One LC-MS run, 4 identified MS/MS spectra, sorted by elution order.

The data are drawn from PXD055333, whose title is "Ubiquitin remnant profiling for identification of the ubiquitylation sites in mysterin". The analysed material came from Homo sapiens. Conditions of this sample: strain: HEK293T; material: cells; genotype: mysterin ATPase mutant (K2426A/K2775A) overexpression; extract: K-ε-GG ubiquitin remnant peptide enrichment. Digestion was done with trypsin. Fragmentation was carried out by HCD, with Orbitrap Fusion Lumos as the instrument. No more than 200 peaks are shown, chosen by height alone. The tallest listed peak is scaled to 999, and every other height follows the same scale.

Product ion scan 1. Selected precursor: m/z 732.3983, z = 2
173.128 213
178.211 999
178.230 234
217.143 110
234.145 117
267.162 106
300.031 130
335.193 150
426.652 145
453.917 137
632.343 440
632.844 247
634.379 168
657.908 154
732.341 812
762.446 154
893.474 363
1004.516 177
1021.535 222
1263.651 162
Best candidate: TVK(gg)QMQVSLTSK, 0.99
Peak annotations:
- a2, 173.128
- y2, 234.145
- y3, 335.193
- y10^2+, 632.343
- y10^2+ 13C, 632.844
- y6, 634.379
- y7, 762.446
- y8, 893.474
- y9-17, 1004.516
- y9, 1021.535

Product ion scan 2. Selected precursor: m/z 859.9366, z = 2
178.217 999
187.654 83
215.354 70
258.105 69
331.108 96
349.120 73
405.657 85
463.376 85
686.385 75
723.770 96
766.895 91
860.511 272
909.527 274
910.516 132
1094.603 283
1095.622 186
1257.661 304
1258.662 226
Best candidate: STC(cam)IYGGAPK(gg)GPQIR, 0.90
Peak annotations:
- b3-18, 331.108
- b3, 349.120
- y7, 909.527
- y10, 1094.603
- y11, 1257.661
- y11 13C, 1258.662

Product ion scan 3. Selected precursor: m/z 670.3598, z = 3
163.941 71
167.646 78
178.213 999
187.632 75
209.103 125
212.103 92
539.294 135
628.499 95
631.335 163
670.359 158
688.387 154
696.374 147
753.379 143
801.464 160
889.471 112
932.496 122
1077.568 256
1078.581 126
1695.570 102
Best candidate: FK(gg)GQILMPNIGYGSNKK, 0.90
Peak annotations:
- y10^2+, 539.294
- p^3+, 670.359
- b5, 688.387
- y6, 696.374
- y7, 753.379
- b6, 801.464
- b7, 932.496
- y10, 1077.568

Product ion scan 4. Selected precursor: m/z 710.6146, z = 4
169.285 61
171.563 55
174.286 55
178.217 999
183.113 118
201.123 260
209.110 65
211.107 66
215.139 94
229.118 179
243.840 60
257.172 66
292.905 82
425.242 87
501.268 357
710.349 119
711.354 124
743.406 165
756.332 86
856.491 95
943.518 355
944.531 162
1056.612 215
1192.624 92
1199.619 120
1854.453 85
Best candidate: EVITSDELMAHLGNC(cam)LLSIK(gg)PQEK, 0.90
Peak annotations:
- a2, 201.123
- b2-18, 211.107
- int(IT), 215.139
- b2, 229.118
- b4-18, 425.242
- y4, 501.268
- y5, 743.406
- b7-18, 756.332
- y6, 856.491
- y7, 943.518
- y8, 1056.612